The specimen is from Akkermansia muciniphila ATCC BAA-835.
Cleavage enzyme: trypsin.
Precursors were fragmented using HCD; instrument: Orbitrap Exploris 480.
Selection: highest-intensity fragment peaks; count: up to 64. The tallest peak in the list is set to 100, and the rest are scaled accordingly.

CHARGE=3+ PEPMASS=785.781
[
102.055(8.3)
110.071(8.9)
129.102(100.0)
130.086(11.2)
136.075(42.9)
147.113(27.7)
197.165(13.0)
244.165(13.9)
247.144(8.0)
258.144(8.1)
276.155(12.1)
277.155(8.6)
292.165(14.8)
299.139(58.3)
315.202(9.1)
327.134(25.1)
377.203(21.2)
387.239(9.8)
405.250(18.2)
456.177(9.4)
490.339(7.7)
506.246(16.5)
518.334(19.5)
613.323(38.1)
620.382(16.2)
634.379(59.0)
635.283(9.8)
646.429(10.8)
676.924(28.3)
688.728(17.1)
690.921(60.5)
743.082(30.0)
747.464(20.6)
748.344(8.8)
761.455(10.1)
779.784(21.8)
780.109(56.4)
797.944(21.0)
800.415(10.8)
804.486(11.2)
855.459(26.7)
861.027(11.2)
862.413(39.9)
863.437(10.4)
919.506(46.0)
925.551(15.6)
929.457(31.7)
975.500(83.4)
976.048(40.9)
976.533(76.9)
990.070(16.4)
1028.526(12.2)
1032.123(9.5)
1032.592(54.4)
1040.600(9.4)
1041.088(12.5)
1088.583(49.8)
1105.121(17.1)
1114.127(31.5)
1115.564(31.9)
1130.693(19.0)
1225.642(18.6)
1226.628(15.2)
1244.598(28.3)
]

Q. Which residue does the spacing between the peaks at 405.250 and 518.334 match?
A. The match is leucine or isoleucine (L/I): gap 113.084, residue mass 113.084.

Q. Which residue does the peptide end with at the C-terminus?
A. Lysine (K)

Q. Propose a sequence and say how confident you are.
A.
* KYLLKDKAGIHIINLEETEK (0.99)

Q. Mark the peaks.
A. 129.102 y1-H2O, 975.500 y8, 690.921 b12++, 634.379 b11++, 780.109 precursor-NH3+++, 1032.592 y18++, 1088.583 y9, 919.506 y16++, 136.075 imm(Y), 976.048 y17++, 862.413 y7, 613.323 y10++, 1114.127 y19++, 743.082 y19+++, 147.113 y1, 855.459 y15++, 779.784 precursor-H2O+++, 377.203 y3, 797.944 y14++, 747.464 b13++, 518.334 b4, 1130.693 b10, 1225.642 y10, 405.250 b3, 1105.121 b19++, 688.728 y18+++, 506.246 y4, 990.070 b17++, 925.551 b16++, 292.165 b2, 276.155 y2, 804.486 b14++, 861.027 b15++, 130.086 y1-NH3, 646.429 b5, 761.455 b6, 387.239 b3-H2O, 635.283 y5, 1040.600 b18++, 315.202 b5-NH3++, 110.071 imm(H), 277.155 int YL, 102.055 imm(E), 258.144 y2-H2O, 490.339 a4
Probably mixed in: YYESVEQEVEAPK, 2+, precursor 785.86. Ions: 244.165 y2, 327.134 b2, 456.177 b3, 800.415 y7, 929.457 y8, 1028.526 y9, 1115.564 y10, 1244.598 y11